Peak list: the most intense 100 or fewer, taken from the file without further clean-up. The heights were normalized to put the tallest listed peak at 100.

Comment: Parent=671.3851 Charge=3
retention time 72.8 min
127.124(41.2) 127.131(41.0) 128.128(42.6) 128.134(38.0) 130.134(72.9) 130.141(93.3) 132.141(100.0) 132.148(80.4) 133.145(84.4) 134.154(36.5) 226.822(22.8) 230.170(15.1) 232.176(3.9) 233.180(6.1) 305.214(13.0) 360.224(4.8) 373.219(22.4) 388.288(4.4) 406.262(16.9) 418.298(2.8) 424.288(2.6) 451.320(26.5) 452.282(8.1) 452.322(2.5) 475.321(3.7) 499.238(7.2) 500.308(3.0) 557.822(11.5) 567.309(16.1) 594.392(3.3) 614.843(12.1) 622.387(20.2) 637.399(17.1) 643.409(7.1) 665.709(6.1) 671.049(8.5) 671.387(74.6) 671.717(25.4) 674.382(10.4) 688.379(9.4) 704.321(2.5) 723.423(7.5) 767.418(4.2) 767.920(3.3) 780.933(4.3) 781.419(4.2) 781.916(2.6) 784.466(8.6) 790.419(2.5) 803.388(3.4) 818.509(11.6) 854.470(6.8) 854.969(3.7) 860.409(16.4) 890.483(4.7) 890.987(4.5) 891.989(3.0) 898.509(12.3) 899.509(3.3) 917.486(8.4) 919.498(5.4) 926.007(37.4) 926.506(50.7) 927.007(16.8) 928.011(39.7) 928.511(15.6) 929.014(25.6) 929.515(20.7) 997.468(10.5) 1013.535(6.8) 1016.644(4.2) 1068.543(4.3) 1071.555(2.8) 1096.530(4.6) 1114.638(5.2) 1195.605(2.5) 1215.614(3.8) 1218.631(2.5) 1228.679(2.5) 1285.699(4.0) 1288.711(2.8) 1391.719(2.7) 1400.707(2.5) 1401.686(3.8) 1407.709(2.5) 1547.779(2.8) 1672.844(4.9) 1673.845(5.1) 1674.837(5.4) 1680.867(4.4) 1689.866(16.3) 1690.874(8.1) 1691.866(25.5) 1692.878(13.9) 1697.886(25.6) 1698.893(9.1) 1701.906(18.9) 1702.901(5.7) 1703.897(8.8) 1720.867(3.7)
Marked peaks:
451.32	y1+ +K(tmtpro)
637.40	y2+ +W
784.47	y3+ +F
898.51	y4+ +N
1013.54	y5+ +D
723.42	y6++ +K(tmtpro)
780.93	y7++ +D
452.28	b1+ +(tmtpro)-F
567.31	b2+ +D
500.31	b3++ +K(tmtpro)
1114.64	b4+ +D
557.82	b4++
1228.68	b5+ +N
614.84	b5++
688.38	b6++ +F
781.42	b7++ +W
424.29	a1+
665.71	parent-NH3+++
671.39	parent+++
305.21	cleaved tag
127.12	reporter ion
127.13	reporter ion
128.13	reporter ion
128.13	reporter ion
130.13	reporter ion
130.14	reporter ion
132.14	reporter ion
132.15	reporter ion
133.15	reporter ion
134.15	reporter ion
452.32	y1+ 13C
671.72	parent+++ 13C
781.92	b7++ 13C
899.51	y4+ 13C
Best match: (tmtpro)-FDK(tmtpro)DNFWK(tmtpro) 99%
Monoisotopic mass: 2011.1349 Da
Intensity explained: 58%
Backbone bonds with an ion: 7 of 7
From protein: Alanine--tRNA ligase (alaS, P61698)
Taxon: Bdellovibrio bacteriovorus

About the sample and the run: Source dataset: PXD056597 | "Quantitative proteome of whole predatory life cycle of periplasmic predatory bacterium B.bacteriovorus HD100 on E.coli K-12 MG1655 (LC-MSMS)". The analysed material came from Bdellovibrio bacteriovorus HD100. Experimental condition: strain: HD100 and K-12 MG1655; material: cell pellet; genotype: wild type; medium: Ca/HEPES buffer. Enzymatic digestion was performed using trypsin. Run on Orbitrap Fusion Lumos.